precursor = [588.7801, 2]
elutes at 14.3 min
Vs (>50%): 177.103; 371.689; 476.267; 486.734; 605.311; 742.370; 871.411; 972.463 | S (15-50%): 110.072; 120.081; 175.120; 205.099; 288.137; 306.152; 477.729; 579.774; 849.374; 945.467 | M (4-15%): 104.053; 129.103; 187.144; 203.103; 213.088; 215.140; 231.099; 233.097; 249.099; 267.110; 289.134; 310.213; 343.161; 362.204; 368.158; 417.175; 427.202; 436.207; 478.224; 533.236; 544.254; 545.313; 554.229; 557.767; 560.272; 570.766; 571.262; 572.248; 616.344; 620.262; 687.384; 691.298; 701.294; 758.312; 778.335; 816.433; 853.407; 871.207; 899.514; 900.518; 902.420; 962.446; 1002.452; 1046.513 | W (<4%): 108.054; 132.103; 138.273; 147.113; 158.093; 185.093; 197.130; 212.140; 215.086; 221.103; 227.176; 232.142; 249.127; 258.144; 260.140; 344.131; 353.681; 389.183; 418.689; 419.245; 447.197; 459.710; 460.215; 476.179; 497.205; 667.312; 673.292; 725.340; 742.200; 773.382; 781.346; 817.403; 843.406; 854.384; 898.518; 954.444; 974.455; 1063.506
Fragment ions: 175.120: y1 +R | 419.245: y3 +IM | 476.267: y4 +G | 605.311: y5 +E | 742.370: y6 +H | 371.689: y6++ | 972.463: y8 +TE | 486.734: y8++ | 560.272: y9++ +F | 205.099: b2 +GF | 572.248: b5 +TEH | 701.294: b6 +E | 758.312: b7 +G | 436.207: b8++ +I | 1002.452: b9 +M | 158.093: y1-NH3 | 289.134: y2-NH3 | 725.340: y6-NH3 | 853.407: y7-H2O | 854.384: y7-NH3 | 954.444: y8-H2O | 477.729: y8-H2O++ | 478.224: y8-NH3++ | 288.137: b3-H2O | 417.175: b4-H2O | 427.202: b8-H2O++ | 177.103: a2 | 544.254: a5 | 579.774: precursor-H2O++ | 203.103: TE-CO internal | 213.088: TE-H2O internal | 231.099: TE internal | 249.099: EH-H2O internal | 267.110: EH internal | 368.158: TEH internal | 497.205: TEHE internal | 104.053: imm. M | 110.072: imm. H | 120.081: imm. F
Top candidate: GFTEHEGIMR
Conf.: confident
Mods: none
Monoisotopic mass: 1175.5393 Da
Precursor mass error: +5.4 ppm
Matched intensity: 68%
Protein: Methyl-accepting chemotaxis protein (C3Y92_13485, A0A4P6HPY8)
Protein positions: 121-130

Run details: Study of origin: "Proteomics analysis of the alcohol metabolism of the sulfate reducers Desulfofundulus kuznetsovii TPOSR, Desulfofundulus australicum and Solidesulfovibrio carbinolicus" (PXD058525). Experimental condition: material: cells; genotype: wild type; treatment: electron donor: ethanol; dose: 20 mM; medium: sulfate basal medium with cobalt and vitamin B12; time: mid-exponential phase. Enzyme: trypsin. Recorded with HCD fragmentation (instrument: Orbitrap Exploris 480).